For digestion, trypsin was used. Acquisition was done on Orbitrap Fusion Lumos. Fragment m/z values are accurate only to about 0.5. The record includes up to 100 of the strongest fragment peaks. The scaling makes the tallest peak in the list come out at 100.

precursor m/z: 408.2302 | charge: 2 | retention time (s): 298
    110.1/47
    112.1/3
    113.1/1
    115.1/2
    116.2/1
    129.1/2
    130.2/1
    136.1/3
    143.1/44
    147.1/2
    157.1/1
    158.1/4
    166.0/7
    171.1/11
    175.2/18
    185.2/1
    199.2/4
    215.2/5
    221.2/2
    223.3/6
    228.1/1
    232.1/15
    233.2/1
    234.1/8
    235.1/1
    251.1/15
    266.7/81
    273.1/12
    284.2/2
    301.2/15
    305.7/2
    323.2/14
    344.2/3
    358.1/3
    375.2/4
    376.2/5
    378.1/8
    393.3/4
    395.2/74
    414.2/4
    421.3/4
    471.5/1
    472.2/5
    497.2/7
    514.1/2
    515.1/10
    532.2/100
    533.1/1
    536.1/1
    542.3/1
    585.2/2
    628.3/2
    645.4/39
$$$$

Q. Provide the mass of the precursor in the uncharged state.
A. It is 814.446 Da, since (m/z − 1.00728) × 2 gives that value.

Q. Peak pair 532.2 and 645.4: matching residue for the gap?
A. The two peaks differ by 113.2; this matches leucine or isoleucine (L/I), residue mass 113.1.

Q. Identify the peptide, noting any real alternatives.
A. GLIHYGR
Match confidence: 99%

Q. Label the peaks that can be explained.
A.
175.2  y1
232.1  y2
395.2  y3
532.2  y4
266.7  y4++
645.4  y5
323.2  y5++
171.1  b2
421.3  b4
158.1  y1-NH3
215.2  y2-NH3
378.1  y3-NH3
515.1  y4-NH3
628.3  y5-NH3
143.1  a2
393.3  a4
110.1  imm. H
136.1  imm. Y
533.1  y4 M+1

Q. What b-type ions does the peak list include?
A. b2 and b4.

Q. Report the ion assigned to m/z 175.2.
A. The ion observed at m/z 175.2 is y1. It represents the last residue (R), charge 1+.

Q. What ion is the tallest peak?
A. The peak at m/z 532.2 belongs to y4, i.e. the last 4 residues (HYGR), charge 1+.

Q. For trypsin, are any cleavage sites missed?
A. Zero missed sites.